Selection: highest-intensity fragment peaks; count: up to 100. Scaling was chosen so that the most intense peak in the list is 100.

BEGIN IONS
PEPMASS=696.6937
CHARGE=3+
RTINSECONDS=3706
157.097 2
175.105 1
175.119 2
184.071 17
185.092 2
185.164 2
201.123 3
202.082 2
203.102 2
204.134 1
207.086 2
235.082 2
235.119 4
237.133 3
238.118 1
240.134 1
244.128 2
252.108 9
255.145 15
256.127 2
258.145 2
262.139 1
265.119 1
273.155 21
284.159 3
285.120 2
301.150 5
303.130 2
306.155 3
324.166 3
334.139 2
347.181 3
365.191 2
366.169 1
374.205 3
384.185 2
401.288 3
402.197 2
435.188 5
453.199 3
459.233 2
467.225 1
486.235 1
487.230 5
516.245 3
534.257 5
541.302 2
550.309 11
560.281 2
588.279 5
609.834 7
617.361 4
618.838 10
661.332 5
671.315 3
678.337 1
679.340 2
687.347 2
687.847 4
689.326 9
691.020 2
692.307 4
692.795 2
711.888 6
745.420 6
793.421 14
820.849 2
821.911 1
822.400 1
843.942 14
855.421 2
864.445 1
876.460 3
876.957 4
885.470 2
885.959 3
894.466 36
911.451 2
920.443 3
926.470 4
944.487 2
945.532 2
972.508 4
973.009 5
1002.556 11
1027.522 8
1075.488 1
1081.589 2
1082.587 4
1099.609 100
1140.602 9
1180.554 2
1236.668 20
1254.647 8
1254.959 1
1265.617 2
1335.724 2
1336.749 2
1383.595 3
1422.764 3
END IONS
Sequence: GSGVTTYSVHPGTVQSE(+14.02)LVR
Est. probability: 40%
Could also be: GSGVTTYSVHPGTVQSELVR(+14.02) [35%]
Same sequence; the site is what is uncertain.
Precursor neutral mass: 2087.059 Da
Annotated peaks (first sequence): 157.097 [internal-GV]; 175.119 [y1+]; 184.071 [b3-H2O+]; 185.092 [internal-TT-H2O]; 201.123 [internal-VT]; 202.082 [b3+]; 203.102 [internal-TT]; 235.119 [internal-HP]; 237.133 [internal-VH]; 238.118 [internal-PGT-H2O]; 240.134 [internal-GVT-H2O]; 244.128 [internal-SGV]; 256.127 [internal-PGT]; 258.145 [internal-GVT]; 265.119 [internal-TY]; 273.155 [a4+]; 301.150 [b4+]; 306.155 [internal-SVH-H2O]; 324.166 [internal-SVH]; 366.169 [internal-TTY]; 374.205 [a5+]; 384.185 [b5-H2O+]; 402.197 [b5+]; 453.199 [internal-TTYS]; 486.235 [b10-H2O++]; 487.230 [internal-YSVH]; 541.302 [y10-H2O++]; 550.309 [y10++]; 609.834 [y11-H2O++]; 617.361 [y5+]; 618.838 [y11++]; 691.020 [precursor-NH3+++]; 711.888 [y13++]; 745.420 [y6+]; 793.421 [y14++]; 843.942 [y15++]; 885.470 [y16-H2O++]; 885.959 [y16-NH3++]; 894.466 [y16++]; 945.532 [y8+]; 972.508 [y18++]; 973.009 [y18++ iso1]; 1002.556 [y9+]; 1081.589 [y10-H2O+]; 1082.587 [y10-NH3+]; 1099.609 [y10+]; 1236.668 [y11+]; 1335.724 [y12+]; 1422.764 [y13+]

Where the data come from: The sample is from Homo sapiens. Recorded for this sample: material: retinal pigment epithelium, organelle-enriched fraction; clinical group: early AMD (Minnesota Grading System stage 2). The peptides come from proteins digested with trypsin. Mass spectrometer: Orbitrap Fusion Lumos.